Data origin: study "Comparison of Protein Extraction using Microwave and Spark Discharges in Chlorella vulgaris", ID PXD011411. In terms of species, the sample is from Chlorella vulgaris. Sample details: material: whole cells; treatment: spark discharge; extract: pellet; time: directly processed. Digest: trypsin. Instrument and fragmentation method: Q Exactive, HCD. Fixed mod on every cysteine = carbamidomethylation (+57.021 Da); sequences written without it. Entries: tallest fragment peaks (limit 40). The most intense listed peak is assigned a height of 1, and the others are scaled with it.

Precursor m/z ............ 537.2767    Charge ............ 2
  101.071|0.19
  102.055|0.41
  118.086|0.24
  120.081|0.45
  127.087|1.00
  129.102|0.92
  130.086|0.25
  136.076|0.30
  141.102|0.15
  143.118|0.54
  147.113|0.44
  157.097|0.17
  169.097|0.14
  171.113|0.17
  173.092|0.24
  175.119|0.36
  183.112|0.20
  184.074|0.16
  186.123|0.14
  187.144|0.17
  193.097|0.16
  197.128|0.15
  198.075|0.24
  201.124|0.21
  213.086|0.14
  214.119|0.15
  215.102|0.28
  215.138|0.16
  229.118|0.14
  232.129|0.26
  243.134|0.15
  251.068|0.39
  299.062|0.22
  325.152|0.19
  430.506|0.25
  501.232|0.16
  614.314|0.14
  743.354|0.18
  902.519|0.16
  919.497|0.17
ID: VGASGEIEVNV
Estimated probability: 99%
Molecular formula: C45H76N12O18 | Explained intensity: 28% | Bonds covered: 6 of 10 | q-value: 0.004 | Neutral mass: 1072.539 Da
Ions assigned: y1 = 118.086, y2 = 232.129, b2 = 157.097, b6 = 501.232, b7 = 614.314, b8 = 743.354, y2-H2O = 214.119, y2-NH3 = 215.102, a2 = 129.102, imm. E = 102.055